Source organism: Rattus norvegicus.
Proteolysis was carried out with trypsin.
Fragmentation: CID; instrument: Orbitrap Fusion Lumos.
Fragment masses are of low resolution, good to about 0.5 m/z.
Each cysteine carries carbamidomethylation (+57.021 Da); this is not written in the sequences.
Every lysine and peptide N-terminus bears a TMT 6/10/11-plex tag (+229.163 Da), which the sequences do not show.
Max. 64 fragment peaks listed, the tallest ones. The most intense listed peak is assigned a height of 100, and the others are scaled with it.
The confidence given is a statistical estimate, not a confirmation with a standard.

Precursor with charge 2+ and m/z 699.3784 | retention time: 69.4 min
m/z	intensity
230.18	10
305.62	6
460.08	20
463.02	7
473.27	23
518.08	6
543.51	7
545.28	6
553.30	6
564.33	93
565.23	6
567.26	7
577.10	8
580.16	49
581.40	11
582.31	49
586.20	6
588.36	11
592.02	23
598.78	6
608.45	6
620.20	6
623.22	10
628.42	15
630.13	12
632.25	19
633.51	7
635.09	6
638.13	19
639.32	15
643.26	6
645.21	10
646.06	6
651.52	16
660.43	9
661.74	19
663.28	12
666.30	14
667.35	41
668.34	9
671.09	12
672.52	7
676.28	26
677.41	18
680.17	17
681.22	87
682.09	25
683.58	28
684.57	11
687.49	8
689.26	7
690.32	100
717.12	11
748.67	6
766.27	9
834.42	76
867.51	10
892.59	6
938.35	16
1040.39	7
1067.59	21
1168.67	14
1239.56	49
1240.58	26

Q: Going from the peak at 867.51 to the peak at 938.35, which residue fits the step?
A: For a gap of 70.84, the match is alanine (A), with residue mass 71.04.

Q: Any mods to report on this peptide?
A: The answer is no.

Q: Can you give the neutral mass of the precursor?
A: Applying (m/z − 1.00728) × 2 yields 1396.742 Da.

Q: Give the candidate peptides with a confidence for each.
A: TEATSDTSK
Reliability: 98%

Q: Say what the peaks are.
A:
- b2, 460.08
- y2, 463.02
- y3, 564.33
- y3 isotope, 565.23
- b4, 632.25
- precursor-H2O(2+), 690.32
- y5, 766.27
- b6, 834.42
- y6, 867.51
- y7, 938.35
- y8, 1067.59

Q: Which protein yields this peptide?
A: Lon protease homolog, mitochondrial (Lonp1, Q924S5), residues 250 to 258.

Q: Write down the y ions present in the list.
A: y2, y3, y5, y6, y7 and y8.

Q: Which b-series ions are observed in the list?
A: b2, b4 and b6.

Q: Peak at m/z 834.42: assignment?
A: It is b6 at m/z 834.42: the first 6 residues (TEATSD), charge 1+.